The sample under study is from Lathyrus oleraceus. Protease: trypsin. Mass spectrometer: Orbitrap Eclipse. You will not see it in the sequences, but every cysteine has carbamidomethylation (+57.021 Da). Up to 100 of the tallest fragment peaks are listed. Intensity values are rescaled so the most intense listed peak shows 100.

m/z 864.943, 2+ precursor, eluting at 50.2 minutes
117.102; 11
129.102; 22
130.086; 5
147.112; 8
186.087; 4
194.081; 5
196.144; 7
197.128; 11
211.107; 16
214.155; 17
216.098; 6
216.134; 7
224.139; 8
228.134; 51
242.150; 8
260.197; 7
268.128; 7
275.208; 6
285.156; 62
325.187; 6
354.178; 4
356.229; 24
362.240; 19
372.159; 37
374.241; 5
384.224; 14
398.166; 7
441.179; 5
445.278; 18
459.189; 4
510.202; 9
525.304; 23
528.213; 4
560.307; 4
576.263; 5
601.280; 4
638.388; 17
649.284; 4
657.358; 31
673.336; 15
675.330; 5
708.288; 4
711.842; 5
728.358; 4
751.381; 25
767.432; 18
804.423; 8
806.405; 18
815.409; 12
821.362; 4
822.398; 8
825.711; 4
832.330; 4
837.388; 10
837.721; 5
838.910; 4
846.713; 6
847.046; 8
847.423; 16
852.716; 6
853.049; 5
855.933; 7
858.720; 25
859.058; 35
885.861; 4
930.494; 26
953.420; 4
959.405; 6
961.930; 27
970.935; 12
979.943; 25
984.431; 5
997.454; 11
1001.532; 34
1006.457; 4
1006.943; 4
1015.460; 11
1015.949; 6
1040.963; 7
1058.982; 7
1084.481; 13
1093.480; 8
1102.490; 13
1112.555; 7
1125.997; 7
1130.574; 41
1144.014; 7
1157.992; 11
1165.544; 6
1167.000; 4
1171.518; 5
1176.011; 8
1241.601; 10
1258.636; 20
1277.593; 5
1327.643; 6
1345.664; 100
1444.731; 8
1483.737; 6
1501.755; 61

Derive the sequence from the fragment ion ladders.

Charge 2+ and m/z 864.943 put the neutral mass of the precursor at 1727.871 Da.

y ladder, starting at 19.018 for water plus a proton, read from the C-terminus:
y1 147.112: +128.094 = K
y2 275.208: +128.096 = K
y3 362.240: +87.032 = S
y4 525.304: +163.064 = Y
y5 638.388: +113.084 = L/I
y6 767.432: +129.044 = E
y7 930.494: +163.062 = Y
y8 1001.532: +71.038 = A
y9 1130.574: +129.042 = E
y10 1258.636: +128.062 = Q
y11 1345.664: +87.028 = S
y12 1444.731: +99.067 = V
y13 1501.755: +57.024 = G
Delta mass, final y ion to intact peptide (MH+): 227.12 = possibly A + R, or L/I + N, or Q + V (order not shown)

Take a proton (1.007) as the start and read the b series from the N-terminus:
b2 228.134: +227.127 = possibly A + R, or L/I + N, or Q + V (order not shown)
b3 285.156: +57.022 = G
b4 384.224: +99.068 = V
b? 728.358: +344.134 = residues not identified by this step

Putting the steps together: <227.127>GVSQEAYELYSKK. This is not a full sequence. Each L may be isoleucine.

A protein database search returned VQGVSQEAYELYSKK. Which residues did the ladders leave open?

227.127 = VQ (calculated 227.127)
The peptide's calculated mass is 1727.873 Da.

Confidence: 99%
What each peak is: y1-H2O = 129.10, y1-NH3 = 130.09, y1 = 147.11, int(QG) = 186.09, b2-NH3 = 211.11, int(SQ) = 216.10, int(SK) = 216.13, b2 = 228.13, b3-NH3 = 268.13, y2 = 275.21, b3 = 285.16, a4 = 356.23, y3 = 362.24, b4 = 384.22, y4 = 525.30, y5 = 638.39, y11++ = 673.34, b7 = 728.36, y13++ = 751.38, y6 = 767.43, y14-H2O++ = 806.41, y14++ = 815.41, parent-H2O++ = 855.93, y7 = 930.49, y8 = 1001.53, y9-H2O = 1112.56, y9 = 1130.57, y10-NH3 = 1241.60, y10 = 1258.64, y11-H2O = 1327.64, y11 = 1345.66, y12 = 1444.73, y13-H2O = 1483.74, y13 = 1501.76